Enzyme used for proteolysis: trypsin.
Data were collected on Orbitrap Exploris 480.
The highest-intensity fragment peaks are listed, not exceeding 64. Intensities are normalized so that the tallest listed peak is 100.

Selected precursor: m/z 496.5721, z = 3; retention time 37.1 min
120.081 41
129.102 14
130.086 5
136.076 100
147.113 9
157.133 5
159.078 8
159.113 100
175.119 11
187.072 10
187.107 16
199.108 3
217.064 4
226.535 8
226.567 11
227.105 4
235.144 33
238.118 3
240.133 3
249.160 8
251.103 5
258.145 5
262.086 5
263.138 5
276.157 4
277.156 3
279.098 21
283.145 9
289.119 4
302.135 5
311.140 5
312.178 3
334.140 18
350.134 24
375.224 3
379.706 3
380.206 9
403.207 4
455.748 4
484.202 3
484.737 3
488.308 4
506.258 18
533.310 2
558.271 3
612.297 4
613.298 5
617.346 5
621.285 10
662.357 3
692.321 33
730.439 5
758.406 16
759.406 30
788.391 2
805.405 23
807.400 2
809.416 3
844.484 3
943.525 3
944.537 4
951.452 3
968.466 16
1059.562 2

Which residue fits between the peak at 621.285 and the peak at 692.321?
Peak-to-peak difference 71.036; matches alanine (A), residue mass 71.037.

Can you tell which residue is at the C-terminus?
Residue: arginine (R).

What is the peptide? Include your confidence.
SVDAFYIADGHHR
Match probability: 0.99

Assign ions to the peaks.
y1	175.119
y2	312.178
y4	506.258
y5	621.285
y6	692.321
y7	805.405
y7++	403.207
y8	968.466
y8++	484.737
y9++	558.271
b2	187.107
b3	302.135
a2	159.113
DA-CO internal	159.078
DA internal	187.072
YI-CO internal	249.160
YI internal	277.156
FY-CO internal	283.145
FY internal	311.140
DAF internal	334.140
imm(F)	120.081
imm(Y)	136.076

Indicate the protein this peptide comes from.
DUF1015 domain-containing protein (Ferpe_0324, H9UAC2), residues 200 to 212.

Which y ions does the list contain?
y1, y2, y4, y5, y6, y7, y8 and y9.